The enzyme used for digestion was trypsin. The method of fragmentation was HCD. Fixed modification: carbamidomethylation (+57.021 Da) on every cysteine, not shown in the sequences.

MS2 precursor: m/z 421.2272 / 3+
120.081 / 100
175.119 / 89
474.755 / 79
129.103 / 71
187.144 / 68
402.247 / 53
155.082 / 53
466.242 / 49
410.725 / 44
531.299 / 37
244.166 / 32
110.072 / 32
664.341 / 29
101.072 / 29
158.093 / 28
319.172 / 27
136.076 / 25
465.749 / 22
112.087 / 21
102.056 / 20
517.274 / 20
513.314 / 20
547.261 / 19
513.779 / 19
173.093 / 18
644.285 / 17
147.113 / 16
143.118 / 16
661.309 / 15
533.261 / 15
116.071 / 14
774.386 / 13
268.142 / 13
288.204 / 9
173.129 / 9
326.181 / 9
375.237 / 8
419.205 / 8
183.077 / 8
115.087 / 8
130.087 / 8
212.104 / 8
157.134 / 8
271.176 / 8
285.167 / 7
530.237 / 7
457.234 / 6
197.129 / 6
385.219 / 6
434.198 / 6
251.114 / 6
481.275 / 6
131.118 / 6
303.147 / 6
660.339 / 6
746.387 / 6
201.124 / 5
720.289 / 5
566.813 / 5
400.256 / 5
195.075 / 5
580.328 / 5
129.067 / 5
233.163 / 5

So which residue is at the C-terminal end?
Arginine, R.

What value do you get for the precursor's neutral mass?
Computed: 1260.660 Da. Method: (m/z − 1.00728) × 3.

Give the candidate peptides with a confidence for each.
EAIQRFDNLR
Confidence in the match: 0.99

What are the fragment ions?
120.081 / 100 immonium F
175.119 / 89 y_1
474.755 / 79 y_7²⁺
129.103 / 71 ?
187.144 / 68 ?
402.247 / 53 y_3
155.082 / 53 ?
466.242 / 49 y_7-NH3²⁺
410.725 / 44 y_6²⁺
531.299 / 37 y_8²⁺
244.166 / 32 ?
110.072 / 32 ?
664.341 / 29 y_5
101.072 / 29 immonium Q
158.093 / 28 y_1-NH3
319.172 / 27 ?
136.076 / 25 ?
465.749 / 22 y_7-H2O²⁺
112.087 / 21 immonium R-NH3
102.056 / 20 a_1
517.274 / 20 y_4
513.314 / 20 ?
547.261 / 19 int. QRFD
513.779 / 19 ?
173.093 / 18 a_2
644.285 / 17 ?
147.113 / 16 ?
143.118 / 16 ?
661.309 / 15 ?
533.261 / 15 ?
116.071 / 14 ?
774.386 / 13 ?
268.142 / 13 ?
288.204 / 9 y_2
173.129 / 9 ?
326.181 / 9 ?
375.237 / 8 ?
419.205 / 8 int. RFD
183.077 / 8 b_2-H2O
115.087 / 8 ?
130.087 / 8 ?
212.104 / 8 ?
157.134 / 8 ?
271.176 / 8 y_2-NH3
285.167 / 7 int. QR
530.237 / 7 ?
457.234 / 6 ?
197.129 / 6 ?
385.219 / 6 y_3-NH3
434.198 / 6 ?
251.114 / 6 ?
481.275 / 6 ?
131.118 / 6 ?
303.147 / 6 ?
660.339 / 6 ?
746.387 / 6 ?
201.124 / 5 ?
720.289 / 5 ?
566.813 / 5 y_9²⁺
400.256 / 5 ?
195.075 / 5 ?
580.328 / 5 ?
129.067 / 5 ?
233.163 / 5 ?

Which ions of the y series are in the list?
y1, y2, y3, y4, y5, y6, y7, y8 and y9.

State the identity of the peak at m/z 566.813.
Ion: y_9²⁺. m/z: 566.813. Corresponds to the last 9 residues (AIQRFDNLR), charge 2+.